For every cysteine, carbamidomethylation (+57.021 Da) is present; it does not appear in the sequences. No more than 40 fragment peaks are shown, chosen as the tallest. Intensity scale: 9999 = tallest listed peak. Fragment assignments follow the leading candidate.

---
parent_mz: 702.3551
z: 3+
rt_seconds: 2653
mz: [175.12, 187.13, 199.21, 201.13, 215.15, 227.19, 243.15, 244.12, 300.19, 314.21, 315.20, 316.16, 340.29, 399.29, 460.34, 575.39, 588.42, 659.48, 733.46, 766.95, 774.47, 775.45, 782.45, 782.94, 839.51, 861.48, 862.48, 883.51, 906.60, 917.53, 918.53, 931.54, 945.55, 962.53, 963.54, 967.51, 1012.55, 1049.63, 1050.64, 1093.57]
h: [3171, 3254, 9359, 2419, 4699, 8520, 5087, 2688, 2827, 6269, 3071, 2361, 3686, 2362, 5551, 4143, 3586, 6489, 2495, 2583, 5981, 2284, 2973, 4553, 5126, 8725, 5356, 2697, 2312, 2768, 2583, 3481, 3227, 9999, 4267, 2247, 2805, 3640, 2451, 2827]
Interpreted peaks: {"y1 +R": 175.12, "y4 +TAL": 460.34, "y5 +Q": 588.42, "y6 +A": 659.48, "y7 +D": 774.47, "y8 +S": 861.48, "y9 +T": 962.53, "y10 +M": 1093.57, "b2 +II": 227.19, "b3 +I": 340.29, "b9": 1012.55, "a2": 199.21, "b8 or y16(2+)": 883.51, "y7 13C": 775.45, "y8 13C": 862.48, "y9 13C": 963.54}
Match: IIILDEADEMTSDAQTALR
Confidence in the match: 99%
Close rivals: none in contention
Modifications: none; Calculated monoisotopic mass: 2104.0358 Da; Intensity explained: 52%; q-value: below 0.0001; Protein match: Replication factor C small subunit (Nmar_0240, A9A308); Neutral mass: 2104.043 Da; Order taken from the database: L4-E9, T16-L18

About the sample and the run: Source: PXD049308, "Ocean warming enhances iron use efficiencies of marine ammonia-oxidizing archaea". Taxon: Nitrosopumilus maritimus SCM1. The sample: strain: SCM1; material: whole cells; medium: trace metal clean medium with 1 mM ammonia. Enzyme used for proteolysis: trypsin. Instrument for these spectra: Orbitrap Fusion. Fragment tolerance: 0.5 m/z.